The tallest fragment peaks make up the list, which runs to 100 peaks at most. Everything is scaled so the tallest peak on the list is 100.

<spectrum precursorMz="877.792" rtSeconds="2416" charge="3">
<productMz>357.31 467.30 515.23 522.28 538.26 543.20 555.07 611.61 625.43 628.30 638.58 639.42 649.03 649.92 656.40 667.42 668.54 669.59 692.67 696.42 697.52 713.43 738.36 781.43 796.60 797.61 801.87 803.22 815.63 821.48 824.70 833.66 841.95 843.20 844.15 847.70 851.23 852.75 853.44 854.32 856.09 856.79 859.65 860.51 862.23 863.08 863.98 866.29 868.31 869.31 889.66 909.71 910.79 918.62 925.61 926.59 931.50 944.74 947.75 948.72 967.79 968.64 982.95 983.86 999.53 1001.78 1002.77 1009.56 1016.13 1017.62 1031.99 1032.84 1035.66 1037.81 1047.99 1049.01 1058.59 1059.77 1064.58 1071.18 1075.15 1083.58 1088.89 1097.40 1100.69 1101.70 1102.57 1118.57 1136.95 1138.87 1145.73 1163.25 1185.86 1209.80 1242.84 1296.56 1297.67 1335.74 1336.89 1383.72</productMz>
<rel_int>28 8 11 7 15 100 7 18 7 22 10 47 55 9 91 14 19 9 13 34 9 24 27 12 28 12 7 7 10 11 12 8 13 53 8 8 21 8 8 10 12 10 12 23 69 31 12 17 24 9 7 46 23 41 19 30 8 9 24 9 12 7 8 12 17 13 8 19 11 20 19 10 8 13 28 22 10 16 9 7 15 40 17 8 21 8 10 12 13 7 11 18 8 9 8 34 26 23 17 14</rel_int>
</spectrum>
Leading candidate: KLNDIIVLPELSPVTNFAEAC(cam)C(cam)K (very high, 99%)
Modifications: carbamidomethylation on C21 and carbamidomethylation on C22 | Chemical formula: C116H191N29O36S2 | Calculated mass: 2630.3448 Da | Share of listed intensity explained: 34% | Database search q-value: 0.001 | Source protein: U2_splicing_auxiliary_factor_-_putative (LINF_030006700, A0A6L0WH06) | Protein positions: 124-146 | Order not shown by the fragments: K1-N3, D4-V7, P9-L11, P13-V14, N16-F17, C22-K23
Marked peaks: {"467.30": "y3", "538.26": "y4", "649.03": "y11 2+", "667.42": "y5", "668.54": "b12 2+", "692.67": "y12 2+", "738.36": "y6", "796.60": "b7", "797.61": "b7 isotope", "862.23": "y15 2+", "909.71": "b8", "910.79": "b8 isotope", "918.62": "y16 2+", "947.75": "b17 2+", "999.53": "y8", "1083.58": "b20 2+", "1100.69": "y9", "1101.70": "y9 isotope", "1138.87": "y20 2+", "1163.25": "b21 2+", "1296.56": "y11", "1297.67": "y11 isotope", "1335.74": "b12", "1336.89": "b12 isotope", "1383.72": "y12"}

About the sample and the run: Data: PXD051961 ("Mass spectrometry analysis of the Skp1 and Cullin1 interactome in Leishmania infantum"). Sample origin: Leishmania infantum. Conditions of this sample: material: promastigote cells; genotype: parental Cas9 T7 (untagged control); treatment: anti-myc pull-down, no bait (control); extract: anti-myc immunoprecipitate, on-bead tryptic digest. Protease used: trypsin. Instrument: LTQ Orbitrap Velos, CID. The fragment scans are low resolution (about ±0.5 m/z).